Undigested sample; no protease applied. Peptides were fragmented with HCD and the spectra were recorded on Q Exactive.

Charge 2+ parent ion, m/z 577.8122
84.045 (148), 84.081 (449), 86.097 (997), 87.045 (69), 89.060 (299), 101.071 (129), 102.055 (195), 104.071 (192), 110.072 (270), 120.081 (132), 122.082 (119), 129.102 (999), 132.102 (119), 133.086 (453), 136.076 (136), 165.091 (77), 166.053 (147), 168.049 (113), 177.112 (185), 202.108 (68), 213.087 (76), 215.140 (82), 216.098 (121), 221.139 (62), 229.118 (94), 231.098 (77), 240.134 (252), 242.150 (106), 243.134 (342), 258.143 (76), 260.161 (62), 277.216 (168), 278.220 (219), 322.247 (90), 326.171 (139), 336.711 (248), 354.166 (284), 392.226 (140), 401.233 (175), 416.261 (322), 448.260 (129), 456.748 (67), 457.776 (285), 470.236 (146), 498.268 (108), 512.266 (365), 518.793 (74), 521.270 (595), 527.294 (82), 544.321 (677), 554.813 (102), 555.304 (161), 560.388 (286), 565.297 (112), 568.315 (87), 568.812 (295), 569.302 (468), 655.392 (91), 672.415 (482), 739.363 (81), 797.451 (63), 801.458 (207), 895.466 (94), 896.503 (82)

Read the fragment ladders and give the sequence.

From precursor m/z 577.8122 and charge 2+, the neutral mass comes to 1153.610 Da.

Starting from water plus a proton (19.018), the y series reads from the C-terminus:
y1 132.102: +113.084 = L/I
y2 260.161: +128.059 = Q
y3 416.261: +156.100 = R
y4 544.321: +128.060 = Q
y5 672.415: +128.094 = K
y6 801.458: +129.043 = E
From the final y ion to the full peptide (MH+): 353.16 = an open gap

The b ions, taken from the N-terminus, build up from a proton (1.007):
b? 354.166: +353.159 = an open gap
b? 739.363: +385.197 = an open gap
b? 895.466: +156.103 = R
What remains between the final b ion and the whole peptide (MH+, less water)? 241.14 = a gap that could be L/I + Q

The steps fix (353.159 Da)EKQRQL, where a mass stands for residues that they leave open. Read L as L or I.

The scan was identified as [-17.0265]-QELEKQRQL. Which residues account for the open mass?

The gap of 353.159 is [-17.0265]-QEL, calculated 353.159.
Whole peptide: calculated 1153.609 Da, measured 1153.610.

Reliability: 99%
Ions assigned:
  132.10 y1
  260.16 y2
  416.26 y3
  544.32 y4
  672.42 y5
  336.71 y5^2+
  801.46 y6
  401.23 y6^2+
  457.78 y7^2+
  354.17 b3
  739.36 b6
  895.47 b7
  512.27 b8^2+
  242.15 y2-H2O
  243.13 y2-NH3
  527.29 y4-NH3
  655.39 y5-NH3
  392.23 y6-H2O^2+
  84.05 a1
  213.09 a2
  326.17 a3
  568.81 prec-H2O^2+
  569.30 prec-NH3^2+
  240.13 internal EK-H2O
  258.14 internal EK
  84.08 imm. K-NH3
  86.10 imm. L/I
  101.07 imm. Q
  102.06 imm. E